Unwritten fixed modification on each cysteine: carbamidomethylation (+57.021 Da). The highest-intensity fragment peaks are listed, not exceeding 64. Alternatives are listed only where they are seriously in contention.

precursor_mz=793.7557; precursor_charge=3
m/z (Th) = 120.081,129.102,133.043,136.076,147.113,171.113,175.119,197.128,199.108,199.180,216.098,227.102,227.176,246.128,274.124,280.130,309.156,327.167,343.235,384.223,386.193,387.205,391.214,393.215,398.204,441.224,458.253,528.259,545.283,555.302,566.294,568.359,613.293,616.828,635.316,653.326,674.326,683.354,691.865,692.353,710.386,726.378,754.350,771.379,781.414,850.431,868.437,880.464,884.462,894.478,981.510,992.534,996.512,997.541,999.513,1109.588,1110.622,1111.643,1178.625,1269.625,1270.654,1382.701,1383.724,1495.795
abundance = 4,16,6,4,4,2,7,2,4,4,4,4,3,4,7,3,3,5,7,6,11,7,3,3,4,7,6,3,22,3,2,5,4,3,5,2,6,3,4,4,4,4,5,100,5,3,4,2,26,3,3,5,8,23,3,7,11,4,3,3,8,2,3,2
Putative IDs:
1) KSPAPTQASQICLLLPESPWR: 0.99
PTMs: only the fixed ones; Molecular formula: C106H171N29O31S; Cleavages seen: 14 of 20; Observed mass: 2378.245 Da; Order taken from the database: K1-A4, P5-Q7, P19-W20
What each peak is: 133.043 = imm. C(cam) | 175.119 = y1 | 199.108 = b2-NH3 | 199.180 = internal LL-CO | 216.098 = internal SQ | 227.102 = internal PE | 227.176 = internal LL | 246.128 = internal IC-CO | 274.124 = internal IC | 309.156 = internal PTQ-H2O | 327.167 = internal PTQ | 384.223 = b4 | 386.193 = y6++ | 387.205 = internal ICL | 391.214 = b8++ | 398.204 = internal APTQ | 441.224 = y3-NH3 | 458.253 = y3 | 528.259 = y4-NH3 | 545.283 = y4 | 555.302 = b11++ | 566.294 = internal PAPTQA | 613.293 = internal PTQASQ | 635.316 = b12++ | 674.326 = y5 | 683.354 = b13-NH3++ | 691.865 = b13++ | 710.386 = b7 | 754.350 = y6-NH3 | 771.379 = y6 | 781.414 = b8 | 850.431 = b9-H2O | 868.437 = b9 | 884.462 = y7 | 996.512 = b10 | 997.541 = y8 | 1109.588 = b11 | 1110.622 = y9 | 1269.625 = b12 | 1270.654 = y10 | 1382.701 = b13 | 1383.724 = y11 | 1495.795 = b14

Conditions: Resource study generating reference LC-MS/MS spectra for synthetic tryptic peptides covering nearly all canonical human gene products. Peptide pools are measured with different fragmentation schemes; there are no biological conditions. Conditions of this sample: run type: standard. The technique used to fragment the peptides was HCD. Source: synthetic peptides.